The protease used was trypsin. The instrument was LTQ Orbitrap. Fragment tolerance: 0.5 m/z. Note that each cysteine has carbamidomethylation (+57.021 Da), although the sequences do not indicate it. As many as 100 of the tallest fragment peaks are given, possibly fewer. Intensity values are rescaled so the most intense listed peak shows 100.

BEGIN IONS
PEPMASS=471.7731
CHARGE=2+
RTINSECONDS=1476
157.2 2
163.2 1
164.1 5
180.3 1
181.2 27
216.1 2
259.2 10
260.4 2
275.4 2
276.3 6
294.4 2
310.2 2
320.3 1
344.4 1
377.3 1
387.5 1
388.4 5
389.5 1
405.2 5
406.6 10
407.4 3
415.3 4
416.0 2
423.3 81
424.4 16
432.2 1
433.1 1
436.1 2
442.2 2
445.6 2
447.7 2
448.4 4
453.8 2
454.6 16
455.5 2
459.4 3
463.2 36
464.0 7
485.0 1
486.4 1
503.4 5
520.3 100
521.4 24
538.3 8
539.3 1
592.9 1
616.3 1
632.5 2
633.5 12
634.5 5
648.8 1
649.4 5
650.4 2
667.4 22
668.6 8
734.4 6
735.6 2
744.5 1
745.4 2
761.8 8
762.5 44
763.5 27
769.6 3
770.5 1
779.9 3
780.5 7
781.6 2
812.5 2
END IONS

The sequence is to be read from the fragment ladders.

A neutral mass of 941.532 Da follows from the precursor at m/z 471.7731 with charge 2+.

Beginning at water plus a proton (19.018), read the y ions from the C-terminus:
y? 181.2: +162.2 = an unread stretch
y? 423.3: +242.1 = a gap that fits E + L/I, or K/Q + N (order open)
y? 538.3: +115.0 = D
y? 667.4: +129.1 = E
Gap from the last y ion to MH+: 275.1 = a gap that fits C(+57.02) + D, or F + K/Q, or K/Q + M(+15.99) (order open)

From a start of one proton (1.007), the b ions read from the N-terminal end:
b2 276.3: +275.3 = a gap that fits C(+57.02) + D, or F + K/Q, or K/Q + M(+15.99) (order open)
b4 520.3: +244.0 = a gap that fits D + E, or F + P, or L/I + M, or M(+15.99) + P (order open)
b5 633.5: +113.2 = L/I
b6 762.5: +129.0 = E
Taking water and the last b ion from MH+ leaves 162.0 = an unread stretch

What the steps support is <gap 275.3>EDLE<gap 162.2>; they leave the rest open. L = Leu or Ile.

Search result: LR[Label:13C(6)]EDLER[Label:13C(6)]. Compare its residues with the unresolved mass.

275.3 = LR[Label:13C(6)] (calculated 275.205)
162.2 = R[Label:13C(6)] (calculated 162.121)
Its calculated mass is 941.533 Da, and the precursor gives 941.532.

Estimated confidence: 99%
Matched peaks: 164.1: y1-NH3; 181.2: y1; 259.2: b2-NH3; 276.3: b2; 388.4: b3-NH3; 389.5: b3-NH3 iso1; 415.3: y6++; 423.3: y3; 424.4: y3 iso1; 463.2: parent-H2O++; 503.4: b4-NH3; 520.3: b4; 521.4: b4 iso1; 538.3: y4; 539.3: y4 iso1; 633.5: b5; 634.5: b5 iso1; 649.4: y5-H2O; 667.4: y5; 668.6: y5 iso1; 762.5: b6; 763.5: b6 iso1; 812.5: y6-NH3